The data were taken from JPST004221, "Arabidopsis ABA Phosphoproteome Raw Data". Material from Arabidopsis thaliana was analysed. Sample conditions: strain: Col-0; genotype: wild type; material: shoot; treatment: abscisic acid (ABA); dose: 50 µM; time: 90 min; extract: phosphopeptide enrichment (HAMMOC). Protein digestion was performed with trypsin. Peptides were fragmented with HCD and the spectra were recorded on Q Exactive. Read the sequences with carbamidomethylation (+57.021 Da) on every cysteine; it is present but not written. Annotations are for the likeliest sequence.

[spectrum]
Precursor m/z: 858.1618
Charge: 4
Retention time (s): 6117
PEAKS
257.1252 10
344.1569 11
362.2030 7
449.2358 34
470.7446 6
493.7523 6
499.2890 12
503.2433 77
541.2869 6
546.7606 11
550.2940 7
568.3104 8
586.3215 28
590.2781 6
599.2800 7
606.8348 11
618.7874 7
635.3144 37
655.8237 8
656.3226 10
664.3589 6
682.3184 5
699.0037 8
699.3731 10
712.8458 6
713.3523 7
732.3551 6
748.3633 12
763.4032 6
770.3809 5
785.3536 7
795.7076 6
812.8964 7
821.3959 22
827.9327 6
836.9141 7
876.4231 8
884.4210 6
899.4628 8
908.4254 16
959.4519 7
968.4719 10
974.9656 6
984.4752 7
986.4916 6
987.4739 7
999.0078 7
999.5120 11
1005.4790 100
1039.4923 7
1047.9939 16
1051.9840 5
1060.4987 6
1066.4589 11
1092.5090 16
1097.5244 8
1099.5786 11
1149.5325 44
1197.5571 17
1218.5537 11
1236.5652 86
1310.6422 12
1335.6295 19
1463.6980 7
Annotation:
362.2030: y3
449.2358: y4
635.3144: y5
821.3959: y6
908.4254: y7
1005.4790: y8
503.2433: y8++
1092.5090: y9
546.7606: y9++
1149.5325: y10
1236.5652: y11
618.7874: y11++
1335.6295: y12
1463.6980: y13
732.3551: y13++
1060.4987: y19++
499.2890: b5
586.3215: b6
1197.5571: b11
599.2800: b11++
1310.6422: b12
655.8237: b12++
712.8458: b13++
748.3633: b14++
876.4231: b16++
1047.9939: b19++
1097.5244: b20++
987.4739: y8-H2O
1218.5537: y11-H2O
1051.9840: y19-NH3++
568.3104: b6-H2O
899.4628: b9-H3PO4
986.4916: b10-H3PO4
1066.4589: b10-H2O
493.7523: b10-H3PO4++
1099.5786: b11-H3PO4
550.2940: b11-H3PO4++
590.2781: b11-H2O++
606.8348: b12-H3PO4++
699.3731: b14-H3PO4++
763.4032: b15-H3PO4++
974.9656: b18-H2O++
999.0078: b19-H3PO4++
1039.4923: b19-NH3++
257.1252: int QQ
344.1569: int QQS
656.3226: b12++ isotope
713.3523: b13++ isotope
999.5120: b19-H3PO4++ isotope
Best match: GKLEASPS[Phospho]FSLLNAQQSQQVSGSPSWWSQSK
Probability correct: 0.80
Could also be: GKLEAS[Phospho]PSFSLLNAQQSQQVSGSPSWWSQSK, 0.10; GKLEASPSFS[Phospho]LLNAQQSQQVSGSPSWWSQSK, 0.05